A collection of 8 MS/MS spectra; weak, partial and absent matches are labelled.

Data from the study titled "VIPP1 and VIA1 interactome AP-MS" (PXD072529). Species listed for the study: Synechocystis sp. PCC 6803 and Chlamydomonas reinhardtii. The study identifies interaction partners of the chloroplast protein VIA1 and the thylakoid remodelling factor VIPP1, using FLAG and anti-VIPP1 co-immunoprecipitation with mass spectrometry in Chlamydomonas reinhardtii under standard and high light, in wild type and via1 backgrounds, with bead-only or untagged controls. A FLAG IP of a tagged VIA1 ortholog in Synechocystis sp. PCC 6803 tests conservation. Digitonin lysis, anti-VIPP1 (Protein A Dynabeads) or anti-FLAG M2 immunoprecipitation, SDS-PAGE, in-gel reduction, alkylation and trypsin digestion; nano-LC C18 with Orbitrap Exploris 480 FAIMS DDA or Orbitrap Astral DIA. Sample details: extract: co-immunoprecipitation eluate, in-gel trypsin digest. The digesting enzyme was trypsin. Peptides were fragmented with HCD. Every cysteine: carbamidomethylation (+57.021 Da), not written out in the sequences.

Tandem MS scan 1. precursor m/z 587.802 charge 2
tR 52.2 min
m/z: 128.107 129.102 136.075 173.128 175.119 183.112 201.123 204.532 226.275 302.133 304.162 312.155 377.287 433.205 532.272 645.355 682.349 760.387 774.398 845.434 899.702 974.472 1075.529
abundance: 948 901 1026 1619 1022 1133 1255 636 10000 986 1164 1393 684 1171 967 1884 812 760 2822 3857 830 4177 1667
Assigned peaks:
- y1, 175.119
- y2, 304.162
- y3, 433.205
- y4, 532.272
- y5, 645.355
- y6, 774.398
- y7, 845.434
- y8, 974.472
- y9, 1075.529
- b2, 201.123
- b2-H2O, 183.112
- b3-H2O, 312.155
- a2, 173.128
- int. TEA, 302.133
Possible sequences: {"VTEAELVEER": "99%"}
Chemical formula: C49H83N13O20
Residues the ladder does not order: none

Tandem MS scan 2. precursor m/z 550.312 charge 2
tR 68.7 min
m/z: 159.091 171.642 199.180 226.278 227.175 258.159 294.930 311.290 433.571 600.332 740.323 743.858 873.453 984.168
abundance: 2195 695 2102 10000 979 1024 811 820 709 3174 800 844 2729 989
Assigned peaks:
- y6, 600.332
- y8, 873.453
- b2, 227.175
- a2, 199.180
Possible sequences: {"ILCLPADVAK": "60%", "anything else": "40%"}

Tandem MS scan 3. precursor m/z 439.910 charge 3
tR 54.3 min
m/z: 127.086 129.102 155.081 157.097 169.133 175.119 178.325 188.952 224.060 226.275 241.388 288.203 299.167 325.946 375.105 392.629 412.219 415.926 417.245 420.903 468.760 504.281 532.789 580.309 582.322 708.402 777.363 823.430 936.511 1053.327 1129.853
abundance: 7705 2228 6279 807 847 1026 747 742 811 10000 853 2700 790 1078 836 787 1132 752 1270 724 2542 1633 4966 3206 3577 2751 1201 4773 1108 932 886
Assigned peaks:
- y1, 175.119
- y2, 288.203
- y3, 417.245
- y4, 580.309
- y5, 708.402
- y6, 823.430
- y6++, 412.219
- y7, 936.511
- y7++, 468.760
- y8++, 504.281
- y9++, 532.789
- y10++, 582.322
- y11+++, 420.903
- b2, 155.081
- a2, 127.086
- int. VG-CO, 129.102
- int. VG, 157.097
Possible sequences: {"GPVGAIDKYEIR": "99%"}
Chemical formula: C59H96N16O18
Residues the ladder does not order: none

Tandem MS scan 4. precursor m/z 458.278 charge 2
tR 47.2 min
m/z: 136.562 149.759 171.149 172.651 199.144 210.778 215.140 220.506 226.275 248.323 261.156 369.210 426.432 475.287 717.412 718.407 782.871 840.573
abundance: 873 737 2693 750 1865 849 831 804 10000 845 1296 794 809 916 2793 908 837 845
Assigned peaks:
- y2, 261.156
- y4, 475.287
- y6, 717.412
- b2, 199.144
- a2, 171.149
Possible sequences: {"VVEITINK": "90%"}
Chemical formula: C41H74N10O13
Residues the ladder does not order: E3-I4, T5-I6, N7-K8

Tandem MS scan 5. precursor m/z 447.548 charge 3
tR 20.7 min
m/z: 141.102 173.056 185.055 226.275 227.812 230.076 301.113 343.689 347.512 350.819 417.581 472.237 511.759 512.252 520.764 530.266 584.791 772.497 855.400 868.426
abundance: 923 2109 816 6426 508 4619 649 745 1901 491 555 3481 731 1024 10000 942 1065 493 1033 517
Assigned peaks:
- y6, 530.266
- y7++, 343.689
- y10++, 472.237
- y11++, 520.764
- y13++, 584.791
- b2, 173.056
- b3, 230.076
- b4, 301.113
- y6-H2O, 512.252
- y9-NH3, 855.400
- y11-H2O++, 511.759
Possible sequences: {"DGGAPAGERPSGGGR": "90%"}
Chemical formula: C52H85N21O21
Residues the ladder does not order: D1-G2, A6-E8, P10-R15

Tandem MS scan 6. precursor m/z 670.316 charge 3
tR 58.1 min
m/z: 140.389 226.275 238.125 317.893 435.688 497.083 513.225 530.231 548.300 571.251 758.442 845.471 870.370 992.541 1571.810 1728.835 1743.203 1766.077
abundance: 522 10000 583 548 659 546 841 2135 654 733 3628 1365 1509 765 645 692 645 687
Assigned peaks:
- y5, 548.300
- y7, 758.442
- y8, 845.471
- y9, 992.541
- b6, 530.231
- b9, 870.370
- b9++, 435.688
Possible sequences: {"GRGDGSPQDM[Oxidation]FSPLTQATK": "90%"}
Chemical formula: C83H133N25O31S
Residues the ladder does not order: G1-S6, P7-D9, P13-L14, T15-K19

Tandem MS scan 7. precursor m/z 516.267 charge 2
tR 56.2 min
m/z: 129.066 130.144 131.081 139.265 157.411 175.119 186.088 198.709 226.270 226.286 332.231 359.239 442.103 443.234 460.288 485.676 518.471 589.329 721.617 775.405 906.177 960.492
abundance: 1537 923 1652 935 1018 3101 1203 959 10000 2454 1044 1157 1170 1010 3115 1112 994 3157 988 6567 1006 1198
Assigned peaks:
- y1, 175.119
- y3, 359.239
- y4, 460.288
- y5, 589.329
- y6, 775.405
- y8, 960.492
- b2, 129.066
- y7-H2O++, 443.234
- int. GQ, 186.088
Possible sequences: {"AGQWETALR": "99%"}
Chemical formula: C45H70N14O14
Residues the ladder does not order: A7-L8

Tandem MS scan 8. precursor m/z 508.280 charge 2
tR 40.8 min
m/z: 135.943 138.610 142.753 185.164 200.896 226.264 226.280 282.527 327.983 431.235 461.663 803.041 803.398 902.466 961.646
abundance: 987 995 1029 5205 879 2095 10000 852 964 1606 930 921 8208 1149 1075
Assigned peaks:
- y4, 431.235
- y8, 803.398
- y9, 902.466
- a2, 185.164
Possible sequences: {"LVGSLDAANR": "90%"}
Chemical formula: C42H74N14O15
Residues the ladder does not order: G3-D6, A7-R10